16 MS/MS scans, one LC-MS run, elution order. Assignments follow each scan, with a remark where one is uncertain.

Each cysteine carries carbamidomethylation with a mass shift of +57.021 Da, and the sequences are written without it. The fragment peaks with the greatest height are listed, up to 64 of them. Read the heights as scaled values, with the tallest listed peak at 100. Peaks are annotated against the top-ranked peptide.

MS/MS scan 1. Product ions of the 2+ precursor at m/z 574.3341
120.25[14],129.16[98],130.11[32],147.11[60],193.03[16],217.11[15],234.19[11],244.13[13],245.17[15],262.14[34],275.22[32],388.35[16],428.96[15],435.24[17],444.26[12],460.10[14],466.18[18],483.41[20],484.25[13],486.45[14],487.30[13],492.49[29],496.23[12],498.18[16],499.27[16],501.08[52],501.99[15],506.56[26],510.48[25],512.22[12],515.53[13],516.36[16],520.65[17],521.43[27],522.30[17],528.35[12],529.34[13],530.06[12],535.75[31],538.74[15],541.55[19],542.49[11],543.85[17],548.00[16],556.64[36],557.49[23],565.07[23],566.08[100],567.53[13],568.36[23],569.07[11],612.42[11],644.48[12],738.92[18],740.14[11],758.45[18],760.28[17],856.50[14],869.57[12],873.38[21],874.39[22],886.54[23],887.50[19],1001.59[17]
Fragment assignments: y1-H2O at 129.16, y1 at 147.11, a2 at 234.19, b2-H2O at 244.13, b2-NH3 at 245.17, b2 at 262.14, y2 at 275.22, y3 at 388.35, y8(2+) at 501.08, y4 at 516.36, y5 at 644.48, y6 at 758.45, b6 at 760.28, b7 at 873.38, y7 at 886.54, b8 at 1001.59
Candidate: FNQNKQLKK
Estimated confidence: 98%
Mass error: +2.4 ppm

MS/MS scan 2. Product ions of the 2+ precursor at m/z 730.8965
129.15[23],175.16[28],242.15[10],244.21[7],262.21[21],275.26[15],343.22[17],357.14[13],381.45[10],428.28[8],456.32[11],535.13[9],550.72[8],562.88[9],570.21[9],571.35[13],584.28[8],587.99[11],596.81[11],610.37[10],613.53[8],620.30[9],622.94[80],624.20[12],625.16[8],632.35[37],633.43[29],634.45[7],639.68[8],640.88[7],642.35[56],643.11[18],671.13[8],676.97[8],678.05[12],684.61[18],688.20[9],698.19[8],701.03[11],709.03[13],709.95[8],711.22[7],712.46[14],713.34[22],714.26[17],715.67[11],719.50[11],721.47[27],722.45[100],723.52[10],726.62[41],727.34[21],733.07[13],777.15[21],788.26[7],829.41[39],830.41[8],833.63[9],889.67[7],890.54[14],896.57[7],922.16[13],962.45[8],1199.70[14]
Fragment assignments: y1 at 175.16, b2 at 242.15, y2-H2O at 244.21, y2 at 262.21, b3 at 343.22, y9-H2O(2+) at 550.72, y10(2+) at 610.37, y5 at 632.35, b7 at 829.41, b7 isotope at 830.41, y8 at 962.45, b10 at 1199.70
Candidate: KLTRTNDLQESR
Estimated confidence: 90%
Mass error: +2.8 ppm; Source protein: Legumain (LGMN, A0A0B8RSP0); Location: 318-329; Taxon: Sus scrofa

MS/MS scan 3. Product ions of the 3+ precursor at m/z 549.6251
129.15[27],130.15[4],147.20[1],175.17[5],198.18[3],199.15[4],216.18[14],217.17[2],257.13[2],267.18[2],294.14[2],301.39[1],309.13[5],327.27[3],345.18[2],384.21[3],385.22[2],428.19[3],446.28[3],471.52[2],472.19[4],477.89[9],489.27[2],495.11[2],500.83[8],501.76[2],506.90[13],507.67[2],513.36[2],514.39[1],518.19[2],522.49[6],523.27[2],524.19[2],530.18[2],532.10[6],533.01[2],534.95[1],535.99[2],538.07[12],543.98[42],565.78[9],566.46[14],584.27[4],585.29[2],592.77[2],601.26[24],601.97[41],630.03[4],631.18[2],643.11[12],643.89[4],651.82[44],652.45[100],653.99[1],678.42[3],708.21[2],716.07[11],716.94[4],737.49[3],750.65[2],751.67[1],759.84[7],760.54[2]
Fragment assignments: y1 at 175.17, b2-H2O at 199.15, y3-H2O at 384.21, b4-H2O at 428.19, b4 at 446.28, y13(3+) at 477.89, y14(3+) at 506.90, y9(2+) at 522.49, precursor-H2O(3+) at 543.98, y10(2+) at 565.78, y5 at 601.26, y12-H2O(2+) at 643.11, y12(2+) at 651.82, y13(2+) at 716.07
Candidate: [+42.0106]-SSKTASTNNIAQARR
Estimated confidence: 98%
Mass error: +2.4 ppm; Source protein: Guanine nucleotide-binding protein subunit gamma (GNG12, B9TRW9); Location: 2-16; Taxon: Sus scrofa

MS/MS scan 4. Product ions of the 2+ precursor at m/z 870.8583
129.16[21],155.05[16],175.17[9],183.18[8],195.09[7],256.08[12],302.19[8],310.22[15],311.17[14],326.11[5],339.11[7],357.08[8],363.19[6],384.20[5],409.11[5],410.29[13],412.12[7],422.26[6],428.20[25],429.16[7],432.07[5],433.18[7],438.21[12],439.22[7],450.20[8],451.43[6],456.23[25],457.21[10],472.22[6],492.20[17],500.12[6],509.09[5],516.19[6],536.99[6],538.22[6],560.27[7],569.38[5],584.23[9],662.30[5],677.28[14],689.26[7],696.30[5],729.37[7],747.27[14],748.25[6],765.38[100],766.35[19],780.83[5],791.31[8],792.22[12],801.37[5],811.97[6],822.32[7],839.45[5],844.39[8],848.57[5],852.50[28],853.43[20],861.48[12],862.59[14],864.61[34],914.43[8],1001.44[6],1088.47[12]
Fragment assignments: y1 at 175.17, b7-H2O at 472.22, y9-H2O at 839.45, y10 at 914.43, y11 at 1001.44, y12 at 1088.47
Candidate: GSSSGGGYSSGSSSYGSGGR
Estimated confidence: 85%
Mass error: +2.2 ppm; Source protein: Keratin, type II cytoskeletal 2 epidermal (KRT2, P35908); Location: 525-544; Taxon: Homo sapiens

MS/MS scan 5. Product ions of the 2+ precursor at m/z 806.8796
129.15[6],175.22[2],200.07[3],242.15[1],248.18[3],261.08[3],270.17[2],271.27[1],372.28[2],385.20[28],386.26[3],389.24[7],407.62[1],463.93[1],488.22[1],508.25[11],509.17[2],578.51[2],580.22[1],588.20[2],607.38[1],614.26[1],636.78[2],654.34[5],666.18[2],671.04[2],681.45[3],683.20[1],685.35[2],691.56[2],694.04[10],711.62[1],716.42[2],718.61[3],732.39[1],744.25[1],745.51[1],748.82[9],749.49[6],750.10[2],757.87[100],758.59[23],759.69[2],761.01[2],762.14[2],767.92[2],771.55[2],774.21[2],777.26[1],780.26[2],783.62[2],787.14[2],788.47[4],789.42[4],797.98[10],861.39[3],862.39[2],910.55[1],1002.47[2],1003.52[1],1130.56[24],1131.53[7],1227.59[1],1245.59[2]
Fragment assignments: none made
Candidate: unknown

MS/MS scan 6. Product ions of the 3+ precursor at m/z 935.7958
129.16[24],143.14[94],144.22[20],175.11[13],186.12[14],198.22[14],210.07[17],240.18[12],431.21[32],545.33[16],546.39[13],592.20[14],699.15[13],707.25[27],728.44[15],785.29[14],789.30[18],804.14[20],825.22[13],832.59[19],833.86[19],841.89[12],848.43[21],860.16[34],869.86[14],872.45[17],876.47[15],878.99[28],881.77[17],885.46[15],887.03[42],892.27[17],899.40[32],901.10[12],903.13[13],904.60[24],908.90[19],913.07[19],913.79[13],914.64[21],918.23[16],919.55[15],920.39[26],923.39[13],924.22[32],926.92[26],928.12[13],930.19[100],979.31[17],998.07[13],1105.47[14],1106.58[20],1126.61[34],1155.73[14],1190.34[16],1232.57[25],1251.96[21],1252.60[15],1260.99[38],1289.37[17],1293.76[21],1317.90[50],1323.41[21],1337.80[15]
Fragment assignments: none made
Candidate: unknown

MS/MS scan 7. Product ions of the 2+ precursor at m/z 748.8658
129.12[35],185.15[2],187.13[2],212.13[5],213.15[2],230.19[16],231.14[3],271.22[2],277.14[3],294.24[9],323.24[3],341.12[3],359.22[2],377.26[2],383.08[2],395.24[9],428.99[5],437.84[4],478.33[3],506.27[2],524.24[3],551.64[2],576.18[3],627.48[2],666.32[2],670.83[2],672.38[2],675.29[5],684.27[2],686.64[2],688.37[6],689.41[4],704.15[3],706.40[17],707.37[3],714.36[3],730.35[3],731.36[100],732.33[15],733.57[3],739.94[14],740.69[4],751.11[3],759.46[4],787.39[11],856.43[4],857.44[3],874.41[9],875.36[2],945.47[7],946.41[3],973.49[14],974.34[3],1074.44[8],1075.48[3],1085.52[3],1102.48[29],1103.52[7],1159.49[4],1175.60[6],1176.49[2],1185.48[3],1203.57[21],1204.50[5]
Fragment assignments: b2 at 271.22, y2-NH3 at 277.14, y2 at 294.24, y3-H2O at 377.26, y3 at 395.24, y4-H2O at 506.27, y4 at 524.24, b5 at 688.37, precursor-H2O(2+) at 739.94, b6 at 787.39, b7-H2O at 856.43, b7 at 874.41, b7 isotope at 875.36, a8 at 945.47, b8 at 973.49, b8 isotope at 974.34, b9-NH3 at 1085.52, b9 at 1102.48, b9 isotope at 1103.52, a10 at 1175.60, b10-H2O at 1185.48, b10 at 1203.57, b10 isotope at 1204.50
Candidate: NRECQVSVETKF
Estimated confidence: 99%
Mass error: +5.4 ppm

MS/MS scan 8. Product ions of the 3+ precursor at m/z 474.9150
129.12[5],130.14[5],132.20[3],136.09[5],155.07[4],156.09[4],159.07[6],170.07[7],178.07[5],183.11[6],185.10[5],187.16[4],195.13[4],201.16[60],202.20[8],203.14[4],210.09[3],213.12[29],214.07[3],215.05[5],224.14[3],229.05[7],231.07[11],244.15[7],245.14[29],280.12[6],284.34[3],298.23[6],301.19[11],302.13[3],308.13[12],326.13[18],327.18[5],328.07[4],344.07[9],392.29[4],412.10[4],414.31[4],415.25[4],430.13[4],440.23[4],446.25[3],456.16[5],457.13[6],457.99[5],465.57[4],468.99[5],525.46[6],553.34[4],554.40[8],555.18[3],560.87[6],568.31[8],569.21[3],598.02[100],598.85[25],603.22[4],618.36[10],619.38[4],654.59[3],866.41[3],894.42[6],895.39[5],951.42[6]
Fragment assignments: immonium Y at 136.09, a2 at 201.16, b2 at 229.05, y2 at 244.15, y3 at 301.19, y4 at 430.13, y10(2+) at 554.40, y11(2+) at 598.02, y8 at 894.42
Candidate: DLSGRISTYEGPK
Estimated confidence: 98%
Mass error: +5.7 ppm

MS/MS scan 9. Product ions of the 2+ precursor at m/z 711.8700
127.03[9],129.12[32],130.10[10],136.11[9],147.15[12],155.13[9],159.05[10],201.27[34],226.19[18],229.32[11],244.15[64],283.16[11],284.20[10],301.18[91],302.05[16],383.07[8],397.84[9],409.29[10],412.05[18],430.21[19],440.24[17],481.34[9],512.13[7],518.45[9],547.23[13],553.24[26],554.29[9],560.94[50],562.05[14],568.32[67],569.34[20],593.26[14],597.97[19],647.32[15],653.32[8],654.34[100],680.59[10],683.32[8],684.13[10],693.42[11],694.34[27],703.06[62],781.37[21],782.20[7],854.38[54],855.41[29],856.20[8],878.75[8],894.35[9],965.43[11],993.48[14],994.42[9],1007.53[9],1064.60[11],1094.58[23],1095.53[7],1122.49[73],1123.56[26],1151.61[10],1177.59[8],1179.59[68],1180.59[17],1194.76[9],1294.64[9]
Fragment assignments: y1-H2O at 129.12, immonium Y at 136.11, y1 at 147.15, a2 at 201.27, y2-H2O at 226.19, y2 at 244.15, y3-H2O at 283.16, y3 at 301.18, y4 at 430.21, b5-NH3 at 512.13, y5 at 593.26, y11(2+) at 597.97, y12(2+) at 654.34, y6 at 694.34, precursor-H2O(2+) at 703.06, y7 at 781.37, y7 isotope at 782.20, y8 at 894.35, b9 at 993.48, b9 isotope at 994.42, a10 at 1094.58, b10 at 1122.49, b10 isotope at 1123.56, y11-NH3 at 1177.59, b11 at 1179.59, b11 isotope at 1180.59
Candidate: DLSGRISTYEGPK
Estimated confidence: 99%
Mass error: +7.3 ppm

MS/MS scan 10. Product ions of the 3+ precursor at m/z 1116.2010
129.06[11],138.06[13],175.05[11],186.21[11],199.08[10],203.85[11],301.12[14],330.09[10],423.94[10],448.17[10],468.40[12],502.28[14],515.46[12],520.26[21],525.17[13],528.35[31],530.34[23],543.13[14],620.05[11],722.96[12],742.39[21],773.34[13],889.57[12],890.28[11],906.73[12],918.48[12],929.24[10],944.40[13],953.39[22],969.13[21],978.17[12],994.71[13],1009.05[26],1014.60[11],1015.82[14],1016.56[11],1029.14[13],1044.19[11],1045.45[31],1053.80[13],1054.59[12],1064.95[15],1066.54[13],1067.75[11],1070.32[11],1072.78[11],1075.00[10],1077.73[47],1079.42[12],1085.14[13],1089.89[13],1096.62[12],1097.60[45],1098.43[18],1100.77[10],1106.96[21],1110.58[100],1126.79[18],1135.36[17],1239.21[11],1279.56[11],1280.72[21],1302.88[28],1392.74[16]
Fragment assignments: none made
Candidate: not identified

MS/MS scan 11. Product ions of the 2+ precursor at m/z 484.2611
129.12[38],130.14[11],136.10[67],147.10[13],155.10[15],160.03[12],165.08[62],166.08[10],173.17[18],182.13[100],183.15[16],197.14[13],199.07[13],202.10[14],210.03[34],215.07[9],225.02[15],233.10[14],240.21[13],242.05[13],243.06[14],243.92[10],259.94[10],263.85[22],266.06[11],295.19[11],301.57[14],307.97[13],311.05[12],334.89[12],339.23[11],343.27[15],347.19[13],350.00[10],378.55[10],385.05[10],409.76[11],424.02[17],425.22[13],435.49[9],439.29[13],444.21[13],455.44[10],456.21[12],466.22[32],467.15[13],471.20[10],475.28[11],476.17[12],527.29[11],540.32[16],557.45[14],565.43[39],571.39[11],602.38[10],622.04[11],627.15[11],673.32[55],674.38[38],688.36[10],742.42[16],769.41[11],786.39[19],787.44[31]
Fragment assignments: immonium Y at 136.10, y1 at 182.13, a2 at 202.10, y2 at 295.19, b5 at 471.20, precursor-H2O(2+) at 475.28, b6-H2O at 540.32, b7 at 673.32, b8-NH3 at 769.41, b8 at 786.39
Candidate: KTAGLSDLY
Estimated confidence: 75%

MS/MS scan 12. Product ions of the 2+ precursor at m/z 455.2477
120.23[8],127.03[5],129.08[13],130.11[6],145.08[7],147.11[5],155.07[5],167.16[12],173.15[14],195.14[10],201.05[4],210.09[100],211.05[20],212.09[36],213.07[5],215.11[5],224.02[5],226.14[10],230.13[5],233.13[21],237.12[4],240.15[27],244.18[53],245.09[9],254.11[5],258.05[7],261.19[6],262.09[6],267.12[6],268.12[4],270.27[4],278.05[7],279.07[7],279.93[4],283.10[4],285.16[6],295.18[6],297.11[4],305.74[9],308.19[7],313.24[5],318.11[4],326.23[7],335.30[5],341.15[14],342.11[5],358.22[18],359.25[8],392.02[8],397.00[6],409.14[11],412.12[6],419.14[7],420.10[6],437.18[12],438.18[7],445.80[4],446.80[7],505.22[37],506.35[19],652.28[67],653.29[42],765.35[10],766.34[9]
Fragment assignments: b2-H2O at 127.03, y1-H2O at 129.08, b2 at 145.08, y1 at 147.11, y2-H2O at 226.14, a3 at 230.13, b3-H2O at 240.15, y2 at 244.18, b3 at 258.05, y3-NH3 at 341.15, y3 at 358.22, y4 at 505.22, y5 at 652.28, y6 at 765.35
Candidate: GSLFFNPK
Estimated confidence: 95%
Mass error: +5.8 ppm

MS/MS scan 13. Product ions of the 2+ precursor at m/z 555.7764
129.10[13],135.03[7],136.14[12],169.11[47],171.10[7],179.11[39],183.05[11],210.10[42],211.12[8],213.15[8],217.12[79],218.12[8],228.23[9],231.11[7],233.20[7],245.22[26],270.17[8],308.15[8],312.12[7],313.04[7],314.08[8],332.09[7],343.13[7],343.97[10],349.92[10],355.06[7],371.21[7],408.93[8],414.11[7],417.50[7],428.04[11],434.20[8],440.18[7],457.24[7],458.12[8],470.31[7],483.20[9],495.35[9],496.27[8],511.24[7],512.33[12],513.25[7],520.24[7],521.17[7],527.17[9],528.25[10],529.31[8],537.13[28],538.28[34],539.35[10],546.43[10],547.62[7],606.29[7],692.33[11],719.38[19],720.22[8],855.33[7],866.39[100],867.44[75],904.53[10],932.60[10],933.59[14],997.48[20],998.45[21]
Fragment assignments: y1 at 179.11, a2 at 217.12, b2 at 245.22, y5 at 606.29, y6 at 719.38, y6 isotope at 720.22, y7 at 866.39, a8 at 904.53, b8 at 932.60, y8 at 997.48
Candidate: IMFLRDGVC
Estimated confidence: 85%
Mass error: +1.9 ppm

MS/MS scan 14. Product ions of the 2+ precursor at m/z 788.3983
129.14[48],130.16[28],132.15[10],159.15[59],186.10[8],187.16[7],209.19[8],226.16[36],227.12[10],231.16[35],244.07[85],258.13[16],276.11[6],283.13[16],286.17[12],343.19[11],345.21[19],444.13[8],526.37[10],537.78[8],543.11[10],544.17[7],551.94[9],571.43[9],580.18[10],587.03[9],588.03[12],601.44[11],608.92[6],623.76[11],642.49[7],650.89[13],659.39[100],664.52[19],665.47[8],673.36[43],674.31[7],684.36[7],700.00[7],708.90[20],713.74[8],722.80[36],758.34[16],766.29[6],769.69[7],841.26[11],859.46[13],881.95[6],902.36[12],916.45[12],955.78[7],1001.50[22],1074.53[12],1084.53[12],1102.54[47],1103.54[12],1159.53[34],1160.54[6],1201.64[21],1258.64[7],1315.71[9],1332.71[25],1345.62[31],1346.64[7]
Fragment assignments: y1 at 132.15, immonium W at 159.15, b2-H2O at 226.16, y2 at 231.16, b2 at 244.07, b5 at 526.37, b10(2+) at 551.94, b12(2+) at 673.36, b13(2+) at 722.80, b8 at 902.36, b9 at 1001.50, a10 at 1074.53, b10-H2O at 1084.53, b10 at 1102.54, b10 isotope at 1103.54, b11 at 1159.53, y12-NH3 at 1315.71, y12 at 1332.71, b12 at 1345.62, b12 isotope at 1346.64
Candidate: KDPGKTCDVTGWVL
Estimated confidence: 98%
Mass error: +3.7 ppm

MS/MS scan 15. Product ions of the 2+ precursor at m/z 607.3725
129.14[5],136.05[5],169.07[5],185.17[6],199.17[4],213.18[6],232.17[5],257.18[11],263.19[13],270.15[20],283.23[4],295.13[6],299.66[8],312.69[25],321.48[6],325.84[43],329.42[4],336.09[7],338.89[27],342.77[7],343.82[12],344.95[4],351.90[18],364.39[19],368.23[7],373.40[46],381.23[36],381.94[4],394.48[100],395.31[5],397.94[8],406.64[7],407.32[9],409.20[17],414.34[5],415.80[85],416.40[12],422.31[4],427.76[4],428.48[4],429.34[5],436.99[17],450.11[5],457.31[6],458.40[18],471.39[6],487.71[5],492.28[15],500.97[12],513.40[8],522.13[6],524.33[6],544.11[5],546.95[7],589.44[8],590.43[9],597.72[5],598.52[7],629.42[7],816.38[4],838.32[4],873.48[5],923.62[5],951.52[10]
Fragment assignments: none made
Candidate: no reliable match

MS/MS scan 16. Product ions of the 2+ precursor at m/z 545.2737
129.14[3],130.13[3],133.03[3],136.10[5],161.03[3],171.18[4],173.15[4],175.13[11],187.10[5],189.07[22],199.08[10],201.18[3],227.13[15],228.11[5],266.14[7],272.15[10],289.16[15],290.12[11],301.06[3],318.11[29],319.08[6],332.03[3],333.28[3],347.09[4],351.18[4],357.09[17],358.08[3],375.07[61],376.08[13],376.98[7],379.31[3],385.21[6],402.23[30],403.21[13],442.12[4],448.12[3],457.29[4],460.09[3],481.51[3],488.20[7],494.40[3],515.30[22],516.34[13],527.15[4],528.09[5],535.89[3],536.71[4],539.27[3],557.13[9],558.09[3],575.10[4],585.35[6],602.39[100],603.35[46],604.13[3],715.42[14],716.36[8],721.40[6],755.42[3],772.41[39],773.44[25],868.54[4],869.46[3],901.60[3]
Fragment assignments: a2 at 161.03, b2-H2O at 171.18, y1 at 175.13, b2 at 189.07, b3 at 318.11, a4 at 347.09, b4-H2O at 357.09, b4-H2O isotope at 358.08, b4 at 375.07, b4 isotope at 376.08, b5 at 488.20, y5-NH3 at 585.35, y5 at 602.39, y5 isotope at 603.35, y6 at 715.42, b7 at 716.36, y7-NH3 at 755.42, y7 at 772.41, y7 isotope at 773.44, y8 at 901.60
Candidate: GMEGLVEQAR
Estimated confidence: 98%
Mass error: +4.0 ppm

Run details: The material is from Sus scrofa domesticus. The study asks which proteins in seminal plasma extracellular vesicles relate to sperm motility in boars. Eight Duroc boars were split into high and low sperm motility groups (four each), and vesicle proteomes were compared by label-free LC-MS/MS alongside whole-transcriptome sequencing. Extracellular vesicles isolated by differential ultracentrifugation and 0.22 µm filtration; lysed in 8 M urea, trypsin digested; nano-LC C18 75 min gradient on UltiMate 3000 coupled to Orbitrap Fusion Lumos, positive mode, data-dependent acquisition. Sample conditions: strain: Duroc; material: seminal plasma extracellular vesicles; method: nano-LC C18, Orbitrap Fusion Lumos, positive mode, data-dependent acquisition. Proteins were digested with trypsin. Fragmentation by HCD. Fragment masses are of low resolution, good to about 0.5 m/z.